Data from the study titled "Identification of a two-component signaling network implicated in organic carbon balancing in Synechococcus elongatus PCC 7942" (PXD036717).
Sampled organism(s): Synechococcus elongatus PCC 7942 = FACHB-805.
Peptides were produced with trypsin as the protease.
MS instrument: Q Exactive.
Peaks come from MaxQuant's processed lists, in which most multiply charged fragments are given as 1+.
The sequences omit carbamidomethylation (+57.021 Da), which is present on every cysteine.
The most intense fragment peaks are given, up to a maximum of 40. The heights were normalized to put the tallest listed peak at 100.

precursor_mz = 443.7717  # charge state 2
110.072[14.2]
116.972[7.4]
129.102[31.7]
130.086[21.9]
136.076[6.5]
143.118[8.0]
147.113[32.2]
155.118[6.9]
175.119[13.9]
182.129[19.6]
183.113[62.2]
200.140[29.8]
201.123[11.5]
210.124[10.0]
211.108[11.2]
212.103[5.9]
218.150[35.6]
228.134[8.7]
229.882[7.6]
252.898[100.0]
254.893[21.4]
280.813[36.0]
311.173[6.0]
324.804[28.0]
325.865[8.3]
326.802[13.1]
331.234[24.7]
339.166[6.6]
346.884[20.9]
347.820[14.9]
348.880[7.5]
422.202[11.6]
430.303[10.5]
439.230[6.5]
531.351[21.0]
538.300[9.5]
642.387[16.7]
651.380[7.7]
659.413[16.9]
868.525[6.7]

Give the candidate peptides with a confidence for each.
QVQTVLAK [almost certain, 99%]

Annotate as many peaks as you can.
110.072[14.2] unknown
116.972[7.4] unknown
129.102[31.7] y1-H2O
130.086[21.9] y1-NH3
136.076[6.5] unknown
143.118[8.0] unknown
147.113[32.2] y1
155.118[6.9] unknown
175.119[13.9] unknown
182.129[19.6] unknown
183.113[62.2] unknown
200.140[29.8] a2
201.123[11.5] y2-NH3
210.124[10.0] b2-H2O
211.108[11.2] b2-NH3
212.103[5.9] unknown
218.150[35.6] y2
228.134[8.7] b2
229.882[7.6] unknown
252.898[100.0] unknown
254.893[21.4] unknown
280.813[36.0] unknown
311.173[6.0] unknown
324.804[28.0] unknown
325.865[8.3] unknown
326.802[13.1] unknown
331.234[24.7] y3
339.166[6.6] b3-NH3
346.884[20.9] unknown
347.820[14.9] unknown
348.880[7.5] unknown
422.202[11.6] unknown
430.303[10.5] y4
439.230[6.5] b4-H2O
531.351[21.0] y5
538.300[9.5] b5-H2O
642.387[16.7] y6-NH3
651.380[7.7] b6-H2O
659.413[16.9] y6
868.525[6.7] unknown